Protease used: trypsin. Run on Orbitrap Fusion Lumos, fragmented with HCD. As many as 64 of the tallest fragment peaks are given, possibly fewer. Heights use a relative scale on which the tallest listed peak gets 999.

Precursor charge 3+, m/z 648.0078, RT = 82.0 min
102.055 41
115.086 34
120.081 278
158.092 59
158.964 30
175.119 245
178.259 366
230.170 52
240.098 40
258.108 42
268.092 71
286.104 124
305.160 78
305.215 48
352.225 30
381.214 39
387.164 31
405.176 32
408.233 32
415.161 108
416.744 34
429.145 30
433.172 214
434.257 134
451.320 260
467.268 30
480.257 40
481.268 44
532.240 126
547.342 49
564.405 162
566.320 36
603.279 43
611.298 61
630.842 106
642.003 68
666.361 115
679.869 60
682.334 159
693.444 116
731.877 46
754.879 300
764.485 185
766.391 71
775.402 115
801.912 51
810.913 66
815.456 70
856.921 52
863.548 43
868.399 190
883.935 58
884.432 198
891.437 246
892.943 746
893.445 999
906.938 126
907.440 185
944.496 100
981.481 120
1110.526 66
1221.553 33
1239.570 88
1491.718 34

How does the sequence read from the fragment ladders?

Precursor record: m/z 648.0078 | charge 3+ | neutral mass 1941.002 Da.

Take water plus a proton (19.018) as the start and read the y series from the C-terminus:
y1 175.119: +156.101 = R
y? 480.257: +305.138 = a gap (residues unknown)
y? 611.298: +131.041 = M
y? 682.334: +71.036 = A
y? 868.399: +186.065 = a gap that fits W, or A + D, or E + G (order open)
y? 981.481: +113.082 = L/I
y? 1110.526: +129.045 = E
y? 1239.570: +129.044 = E
Gap between the last y ion and the whole peptide (MH+): 702.44 = a gap (residues unknown)

b ions, from the N-terminus, starting at a proton (1.007):
b1 434.257: +433.250 = E with the terminal +304.21
b2 547.342: +113.085 = L/I

b 547.342 plus y 1239.570 differs from the neutral mass plus two protons by 156.10 = R

Partial sequence: [TMTpro]-ELREEL<gap 186.065>AM<gap 305.138>R. L is written for L/I.

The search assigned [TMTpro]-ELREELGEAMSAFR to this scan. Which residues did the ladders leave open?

186.065 = GE (calculated 186.064)
305.138 = SAF (calculated 305.138)
The whole peptide comes to 1940.995 Da, against 1941.002 measured.

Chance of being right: 0.99
Marked peaks: y13^2 (754.879), immonium F (120.081), y1 (175.119), y8 (868.399), y6 (682.334), b1 (434.257), y9 (981.481), b9^2 (666.361), b11^2 (775.402), b8^2 (630.842), b5-17 (944.496), y11 (1239.570), y2-17 (305.160), b11-18^2 (766.391), b4-17 (815.456), parent-18^3 (642.003), y10 (1110.526), b12^2 (810.913), y5 (611.298), y1-17 (158.092), b12-18^2 (801.912), b2 (547.342), whole tag (305.215), b10^2 (731.877), b5^2 (481.268), internal GEA (258.108), immonium E (102.055), y4 (480.257), internal GEA-18 (240.098), b7^2 (566.320), y13-17 (1491.718), b4^2 (416.744), y11-18 (1221.553), b4-17^2 (408.233), b3^2 (352.225)